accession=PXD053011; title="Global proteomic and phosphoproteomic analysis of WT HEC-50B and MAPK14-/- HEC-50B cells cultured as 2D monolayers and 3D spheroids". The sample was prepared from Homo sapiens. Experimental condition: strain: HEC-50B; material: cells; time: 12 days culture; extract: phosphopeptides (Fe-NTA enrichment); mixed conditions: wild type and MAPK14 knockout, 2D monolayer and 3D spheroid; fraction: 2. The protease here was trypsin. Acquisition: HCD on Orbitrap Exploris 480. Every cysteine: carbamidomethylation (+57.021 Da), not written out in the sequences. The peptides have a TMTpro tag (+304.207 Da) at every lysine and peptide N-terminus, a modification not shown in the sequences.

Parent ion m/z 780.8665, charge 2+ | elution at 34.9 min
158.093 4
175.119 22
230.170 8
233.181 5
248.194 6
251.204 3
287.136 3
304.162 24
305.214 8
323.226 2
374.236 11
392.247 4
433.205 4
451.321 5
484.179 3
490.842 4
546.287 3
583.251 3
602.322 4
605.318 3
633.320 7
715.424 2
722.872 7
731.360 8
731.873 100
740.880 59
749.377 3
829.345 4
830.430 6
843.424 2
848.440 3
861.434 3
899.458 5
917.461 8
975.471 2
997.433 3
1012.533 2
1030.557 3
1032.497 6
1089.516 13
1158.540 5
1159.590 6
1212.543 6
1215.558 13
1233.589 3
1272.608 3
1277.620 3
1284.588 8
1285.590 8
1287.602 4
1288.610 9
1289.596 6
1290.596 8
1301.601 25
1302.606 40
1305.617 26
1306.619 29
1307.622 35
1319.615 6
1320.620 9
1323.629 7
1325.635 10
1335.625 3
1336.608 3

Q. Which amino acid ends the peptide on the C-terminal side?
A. It is arginine (R).

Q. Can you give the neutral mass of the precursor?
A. First m/z − 1.00728, then × 2: 1559.718 Da.

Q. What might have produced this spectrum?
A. S[Phospho]GGNEVSIEER (confidence 99%)

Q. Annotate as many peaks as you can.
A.
175.119 → y1 +R
304.162 → y2 +E
433.205 → y3 +E
546.287 → y4 +I
633.320 → y5 +S
861.434 → y7 +EV
975.471 → y8 +N
1032.497 → y9 +G
1089.516 → y10 +G
829.345 → b5
158.093 → y1-17
287.136 → y2-17
843.424 → y7-18
602.322 → b4-98
731.360 → b5-98
830.430 → b6-98
917.461 → b7-98
997.433 → b7-18
1030.557 → b8-98
1159.590 → b9-98
731.873 → prec-98^2
305.214 → cleaved tag

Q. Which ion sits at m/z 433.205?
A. Ion y3 is the peak at m/z 433.205: the last 3 residues (EER), charge 1+.

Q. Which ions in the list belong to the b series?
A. b5.

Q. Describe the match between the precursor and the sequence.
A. The m/z should be 780.8649 in theory, so the error is +2.0 ppm.